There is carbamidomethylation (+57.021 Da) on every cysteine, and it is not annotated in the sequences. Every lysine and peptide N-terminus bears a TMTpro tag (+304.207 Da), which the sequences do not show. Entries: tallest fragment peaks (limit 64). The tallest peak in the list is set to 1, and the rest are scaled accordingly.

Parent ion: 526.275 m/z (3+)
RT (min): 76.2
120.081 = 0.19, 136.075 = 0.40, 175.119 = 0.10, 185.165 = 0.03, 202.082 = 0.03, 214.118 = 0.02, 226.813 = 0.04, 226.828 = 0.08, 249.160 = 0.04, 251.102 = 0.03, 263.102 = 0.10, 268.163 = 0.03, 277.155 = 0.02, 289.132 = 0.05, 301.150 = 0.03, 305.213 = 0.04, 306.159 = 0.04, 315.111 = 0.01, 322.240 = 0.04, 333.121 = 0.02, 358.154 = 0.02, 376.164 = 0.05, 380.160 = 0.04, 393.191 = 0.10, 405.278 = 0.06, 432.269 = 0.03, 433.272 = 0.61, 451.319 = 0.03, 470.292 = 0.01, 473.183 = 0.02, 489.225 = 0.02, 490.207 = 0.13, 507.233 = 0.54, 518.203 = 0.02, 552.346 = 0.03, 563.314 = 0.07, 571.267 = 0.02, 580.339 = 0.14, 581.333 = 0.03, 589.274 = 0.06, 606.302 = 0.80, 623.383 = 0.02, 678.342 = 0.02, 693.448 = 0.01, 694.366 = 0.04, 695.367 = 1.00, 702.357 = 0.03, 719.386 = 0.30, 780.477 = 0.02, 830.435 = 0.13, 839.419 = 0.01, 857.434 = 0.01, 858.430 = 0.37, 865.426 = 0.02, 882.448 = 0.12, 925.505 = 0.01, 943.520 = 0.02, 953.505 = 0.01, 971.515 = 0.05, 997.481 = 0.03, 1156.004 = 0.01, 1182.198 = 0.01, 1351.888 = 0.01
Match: QFDYLVNSMR 0.99
Modifications: only the fixed ones; Monoisotopic mass: 1575.8040 Da; Intensity explained: 90%; Neutral mass: 1575.803 Da; Residues whose order the peaks leave open: none
Fragment ions: {"immonium F": 120.081, "immonium Y": 136.075, "y1": 175.119, "NS internal": 202.082, "VN internal": 214.118, "YL-CO internal": 249.160, "FD internal": 263.102, "YL internal": 277.155, "y2-NH3": 289.132, "VNS internal": 301.150, "tag ion": 305.213, "y2": 306.159, "NSM-H2O internal": 315.111, "NSM internal": 333.121, "y3-NH3": 376.164, "y3": 393.191, "a1": 405.278, "b1": 433.272, "y4-H2O": 489.225, "y4-NH3": 490.207, "y4": 507.233, "a2": 552.346, "b2-NH3": 563.314, "b2": 580.339, "y5-NH3": 589.274, "y5": 606.302, "b3-NH3": 678.342, "b3": 695.367, "y6-NH3": 702.357, "y6": 719.386, "a4": 830.435, "b4": 858.430, "y7-NH3": 865.426, "y7": 882.448, "a5": 943.520, "b5-H2O": 953.505, "b5": 971.515, "y8": 997.481}

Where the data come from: Digest: trypsin. The measurements were made on Orbitrap Fusion Lumos.